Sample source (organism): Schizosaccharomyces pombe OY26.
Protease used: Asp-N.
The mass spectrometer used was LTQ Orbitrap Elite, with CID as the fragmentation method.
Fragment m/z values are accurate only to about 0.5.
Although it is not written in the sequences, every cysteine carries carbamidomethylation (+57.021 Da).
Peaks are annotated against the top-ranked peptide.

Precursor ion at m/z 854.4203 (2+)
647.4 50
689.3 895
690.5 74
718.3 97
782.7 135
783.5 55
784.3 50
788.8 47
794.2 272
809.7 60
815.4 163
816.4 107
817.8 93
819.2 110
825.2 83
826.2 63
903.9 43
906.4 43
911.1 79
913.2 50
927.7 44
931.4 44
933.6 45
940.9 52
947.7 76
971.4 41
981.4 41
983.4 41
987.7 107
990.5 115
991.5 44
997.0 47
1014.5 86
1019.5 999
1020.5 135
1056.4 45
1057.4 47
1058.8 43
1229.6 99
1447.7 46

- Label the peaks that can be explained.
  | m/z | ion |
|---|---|
| 689.3 | y_6 |
| 718.3 | b_6 |
| 782.7 | y_14++ |
| 906.4 | b_8 |
| 990.5 | y_9 |
| 1019.5 | b_9 |
| 1020.5 | b_9 isotope |
| 1229.6 | b_11 |
| 1447.7 | b_13 |

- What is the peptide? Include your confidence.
  (ac)-TSRSPFSTIPLSMNQ (prob. 0.99)